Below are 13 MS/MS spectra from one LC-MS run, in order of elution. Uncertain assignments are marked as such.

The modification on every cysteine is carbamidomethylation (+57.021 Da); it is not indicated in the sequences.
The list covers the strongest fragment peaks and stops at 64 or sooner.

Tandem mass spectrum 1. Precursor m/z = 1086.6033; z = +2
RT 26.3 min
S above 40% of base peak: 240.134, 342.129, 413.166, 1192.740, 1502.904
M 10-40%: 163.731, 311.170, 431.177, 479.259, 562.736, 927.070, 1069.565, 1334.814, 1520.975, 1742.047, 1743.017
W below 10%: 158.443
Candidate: no peptide assigned

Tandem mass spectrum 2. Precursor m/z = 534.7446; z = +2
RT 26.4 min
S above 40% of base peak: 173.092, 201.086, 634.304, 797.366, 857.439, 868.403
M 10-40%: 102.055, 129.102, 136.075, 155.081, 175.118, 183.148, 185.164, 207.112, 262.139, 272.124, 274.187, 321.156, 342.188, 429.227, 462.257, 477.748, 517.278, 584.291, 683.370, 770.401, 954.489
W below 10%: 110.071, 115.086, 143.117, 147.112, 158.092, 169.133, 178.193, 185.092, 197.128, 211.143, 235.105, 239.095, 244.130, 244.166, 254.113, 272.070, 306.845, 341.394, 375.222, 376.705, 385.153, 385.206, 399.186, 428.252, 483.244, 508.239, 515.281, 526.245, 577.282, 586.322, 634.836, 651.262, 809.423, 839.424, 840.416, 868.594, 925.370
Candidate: AEAYGDSLDK
Confidence: very strong, 99%
Explained peaks: 868.403 y8, 173.092 a2, 201.086 b2, 634.304 y6, 797.366 y7, 272.124 b3, 136.075 Y immonium, 462.257 y4, 262.139 y2, 207.112 AY-CO internal, 129.102 y1-H2O, 102.055 E immonium, 147.112 y1, 254.113 b3-H2O, 577.282 y5, 399.186 y7^2, 375.222 y3, 244.130 a3, 235.105 AY internal

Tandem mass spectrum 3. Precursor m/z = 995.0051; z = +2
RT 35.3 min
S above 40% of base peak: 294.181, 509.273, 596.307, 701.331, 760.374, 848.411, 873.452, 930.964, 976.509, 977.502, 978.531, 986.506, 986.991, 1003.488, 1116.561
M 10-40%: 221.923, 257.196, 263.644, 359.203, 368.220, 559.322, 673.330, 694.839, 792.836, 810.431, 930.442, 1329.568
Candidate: KKGGEMEILNNTDNQGIK
Confidence: strong, 90%
Explained peaks: 1116.561 y10, 986.506 precursor-NH3^2, 930.964 y17^2, 760.374 b7, 873.452 b8, 1003.488 y9, 559.322 y5, 257.196 b2

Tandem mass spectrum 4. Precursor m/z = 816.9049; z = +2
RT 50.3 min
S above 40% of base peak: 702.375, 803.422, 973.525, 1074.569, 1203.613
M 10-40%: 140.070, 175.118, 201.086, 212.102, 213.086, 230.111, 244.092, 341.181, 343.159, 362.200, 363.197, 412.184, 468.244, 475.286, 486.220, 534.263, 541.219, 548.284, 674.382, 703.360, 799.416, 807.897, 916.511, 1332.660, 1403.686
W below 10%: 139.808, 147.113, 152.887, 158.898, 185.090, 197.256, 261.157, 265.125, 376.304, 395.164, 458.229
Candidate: QTAEETGLTPLETSR
Confidence: very strong, 99%
Explained peaks: 702.375 y6, 973.525 y9, 1074.569 y10, 1203.613 y11, 803.422 y7, 807.897 precursor-H2O^2, 1403.686 y13, 201.086 AE internal, 1332.660 y12, 175.118 y1, 363.197 y3, 916.511 y8, 412.184 b4-H2O, 230.111 b2, 213.086 b2-NH3, 541.219 b5-H2O, 212.102 b2-H2O

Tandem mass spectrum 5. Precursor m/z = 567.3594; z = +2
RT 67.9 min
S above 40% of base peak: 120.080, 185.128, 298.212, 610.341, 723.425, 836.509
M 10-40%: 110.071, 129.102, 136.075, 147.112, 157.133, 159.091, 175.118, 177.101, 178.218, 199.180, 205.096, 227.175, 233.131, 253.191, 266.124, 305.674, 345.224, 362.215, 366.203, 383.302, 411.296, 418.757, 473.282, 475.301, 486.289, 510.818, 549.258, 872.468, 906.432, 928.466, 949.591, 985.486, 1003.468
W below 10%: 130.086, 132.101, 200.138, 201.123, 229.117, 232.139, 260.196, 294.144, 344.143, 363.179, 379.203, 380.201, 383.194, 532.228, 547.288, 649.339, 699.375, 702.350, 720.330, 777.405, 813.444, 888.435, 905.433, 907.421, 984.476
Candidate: LALILHQLGR
Confidence: very strong, 99%
Explained peaks: 723.425 y6, 610.341 y5, 298.212 b3, 836.509 y7, 185.128 b2, 475.301 y8^2, 473.282 y4, 949.591 y8, 157.133 a2, 199.180 LI-CO internal, 510.818 y9^2, 362.215 y6^2, 266.124 HQ internal, 110.071 H immonium, 411.296 b4, 305.674 y5^2, 175.118 y1, 418.757 y7^2, 383.302 a4, 345.224 y3, 227.175 LI internal, 232.139 y2

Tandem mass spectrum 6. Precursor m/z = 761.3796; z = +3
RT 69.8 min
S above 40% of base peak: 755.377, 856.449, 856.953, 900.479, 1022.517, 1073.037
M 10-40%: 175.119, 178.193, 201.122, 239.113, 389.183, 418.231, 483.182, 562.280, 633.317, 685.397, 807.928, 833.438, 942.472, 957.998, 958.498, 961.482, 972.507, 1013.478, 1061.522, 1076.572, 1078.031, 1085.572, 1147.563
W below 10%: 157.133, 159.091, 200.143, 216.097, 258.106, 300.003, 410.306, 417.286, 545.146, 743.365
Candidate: HTEDPFSVHRPETLFNISR
Confidence: strong, 90%
Explained peaks: 900.479 y15^2, 755.377 precursor-H2O^3, 1022.517 y17^2, 1073.037 y18^2, 239.113 b2, 175.119 y1, 958.498 y16^2 13C, 1076.572 y9, 483.182 b4, 957.998 y16^2, 201.122 IS internal
Likely interfering peptide: LASQGNPPLKEWQSLAGSPSSK [z=3] - 418.231 y4, 562.280 y6, 633.317 y7, 833.438 y9

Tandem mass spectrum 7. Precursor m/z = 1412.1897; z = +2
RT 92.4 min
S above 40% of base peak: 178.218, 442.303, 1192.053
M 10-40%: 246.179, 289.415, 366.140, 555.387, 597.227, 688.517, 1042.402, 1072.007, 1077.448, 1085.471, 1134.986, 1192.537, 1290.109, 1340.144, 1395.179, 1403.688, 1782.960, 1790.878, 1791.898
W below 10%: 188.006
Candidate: TNHEDSDKDHSFLTNDELAVLPVVK
Confidence: strong, 90%
Explained peaks: 442.303 y4, 555.387 y5, 1403.688 precursor-NH3^2, 1042.402 b9, 1085.471 b19^2, 597.227 b5, 246.179 y2

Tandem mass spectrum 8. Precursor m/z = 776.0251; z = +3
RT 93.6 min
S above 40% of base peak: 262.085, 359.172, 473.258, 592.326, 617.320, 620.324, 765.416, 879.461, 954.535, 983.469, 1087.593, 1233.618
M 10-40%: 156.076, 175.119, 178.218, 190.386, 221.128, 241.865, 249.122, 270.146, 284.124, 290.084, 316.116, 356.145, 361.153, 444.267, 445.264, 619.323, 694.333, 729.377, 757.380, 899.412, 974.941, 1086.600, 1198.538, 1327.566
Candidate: TCVPADINKEEEFVEEFNR
Confidence: strong, 90%
Explained peaks: 983.469 y16^2, 262.085 b2, 1198.538 y9, 1327.566 y10, 974.941 y16-NH3^2, 899.412 y14^2, 175.119 y1, 361.153 b3, 284.124 PAD internal

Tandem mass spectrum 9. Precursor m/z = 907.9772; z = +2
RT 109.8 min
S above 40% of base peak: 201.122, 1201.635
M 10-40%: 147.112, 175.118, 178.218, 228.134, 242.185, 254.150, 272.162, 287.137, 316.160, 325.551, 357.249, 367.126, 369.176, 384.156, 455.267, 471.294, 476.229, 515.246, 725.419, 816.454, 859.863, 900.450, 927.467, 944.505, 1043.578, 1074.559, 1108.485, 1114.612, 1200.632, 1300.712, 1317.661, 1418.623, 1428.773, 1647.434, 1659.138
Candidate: no reliable match

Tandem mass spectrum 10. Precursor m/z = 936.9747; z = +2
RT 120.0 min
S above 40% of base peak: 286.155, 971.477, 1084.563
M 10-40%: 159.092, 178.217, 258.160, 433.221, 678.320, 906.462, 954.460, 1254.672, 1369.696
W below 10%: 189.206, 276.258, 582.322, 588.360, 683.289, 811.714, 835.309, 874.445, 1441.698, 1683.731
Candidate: VWFADGILPNGEVADAAK
Confidence: strong, 90%
Explained peaks: 971.477 y10, 286.155 b2, 1084.563 y11, 258.160 a2, 1254.672 y13, 954.460 y10-NH3, 159.092 W immonium, 433.221 b3, 1369.696 y14

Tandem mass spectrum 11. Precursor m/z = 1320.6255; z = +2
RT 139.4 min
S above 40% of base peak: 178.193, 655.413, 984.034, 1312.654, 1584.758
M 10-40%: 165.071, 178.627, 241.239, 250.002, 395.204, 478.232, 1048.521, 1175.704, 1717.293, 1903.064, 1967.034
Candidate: unknown

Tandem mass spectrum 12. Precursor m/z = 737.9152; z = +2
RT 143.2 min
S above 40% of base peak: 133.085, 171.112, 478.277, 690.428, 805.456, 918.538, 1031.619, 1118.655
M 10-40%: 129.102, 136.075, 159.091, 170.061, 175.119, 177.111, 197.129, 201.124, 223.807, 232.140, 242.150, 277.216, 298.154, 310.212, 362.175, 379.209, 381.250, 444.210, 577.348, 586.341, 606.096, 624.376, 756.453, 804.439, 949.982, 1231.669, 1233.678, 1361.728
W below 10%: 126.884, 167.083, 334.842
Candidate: no peptide assigned

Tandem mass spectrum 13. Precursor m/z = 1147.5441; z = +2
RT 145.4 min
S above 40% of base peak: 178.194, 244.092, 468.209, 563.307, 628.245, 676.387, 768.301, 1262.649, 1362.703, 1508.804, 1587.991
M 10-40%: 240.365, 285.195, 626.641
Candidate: [Gln->pyro-Glu]-QLDQCSAFVNEIETIESSLK
Confidence: strong, 90%
Explained peaks: 1262.649 y11, 628.245 b5, 468.209 b4, 563.307 y5, 768.301 b7-H2O, 676.387 y6, 244.092 DQ internal, 1508.804 y13

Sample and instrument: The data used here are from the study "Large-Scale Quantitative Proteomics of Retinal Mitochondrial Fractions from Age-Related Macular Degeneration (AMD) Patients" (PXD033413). This one is from Homo sapiens. Conditions of this sample: material: retinal pigment epithelium, organelle-enriched fraction; clinical group: early AMD (Minnesota Grading System stage 2). The enzyme used for digestion was trypsin. What were the spectra measured on? Orbitrap Fusion Lumos.